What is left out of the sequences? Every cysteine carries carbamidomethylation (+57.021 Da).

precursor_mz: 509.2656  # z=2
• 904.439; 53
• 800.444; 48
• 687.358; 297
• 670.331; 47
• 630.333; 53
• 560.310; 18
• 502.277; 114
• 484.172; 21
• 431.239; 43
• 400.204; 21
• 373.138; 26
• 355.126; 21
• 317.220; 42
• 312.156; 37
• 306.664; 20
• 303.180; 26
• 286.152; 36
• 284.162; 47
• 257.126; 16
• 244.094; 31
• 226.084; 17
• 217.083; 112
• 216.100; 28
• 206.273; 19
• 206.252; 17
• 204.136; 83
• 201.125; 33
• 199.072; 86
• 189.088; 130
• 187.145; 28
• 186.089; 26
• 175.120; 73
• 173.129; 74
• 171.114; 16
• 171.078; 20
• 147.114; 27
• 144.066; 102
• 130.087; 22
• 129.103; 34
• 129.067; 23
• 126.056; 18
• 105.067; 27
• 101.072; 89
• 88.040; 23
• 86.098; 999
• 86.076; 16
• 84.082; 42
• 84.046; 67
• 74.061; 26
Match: ISQENEIGK - 95%
Formula: C42H72N12O17
Error: +2.8 ppm
Intensity explained: 54%
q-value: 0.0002
From protein: Nibrin (NBN, O60934)
Order taken from the database: Q3-E4, N5-E6
What each peak is:
  147.11 y1
  204.14 y2
  317.22 y3
  560.31 y5
  904.44 y8
  201.13 b2
  129.10 y1-H2O
  130.09 y1-NH3
  400.20 y7-H2O^2
  312.16 b3-NH3
  173.13 a2
  171.11 int(IG)
  216.10 int(SQ)
  226.08 int(EN-H2O)
  244.09 int(EN)
  355.13 int(ENE-H2O)
  373.14 int(ENE)
  84.05 imm(E-H2O)
  84.08 imm(K-NH3)
  86.10 imm(L/I)
  101.07 imm(Q)
Looks chimeric with: DTLGQAQQR (2+), giving y1 175.12, b2 217.08, y2 303.18, y3 431.24, y4 502.28, y5 630.33, y6 687.36, y7 800.44

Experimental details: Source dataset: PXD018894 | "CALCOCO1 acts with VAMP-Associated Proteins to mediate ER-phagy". The sample was taken from Homo sapiens. Conditions of this sample: strain: Flp-In T-REx HEK293; material: cell lysate; genotype: stable expression of EGFP-CALCOCO1; treatment: bait: EGFP-CALCOCO1; extract: GFP immunoprecipitate. Protein digestion was performed with trypsin. Instrument: Q Exactive, HCD.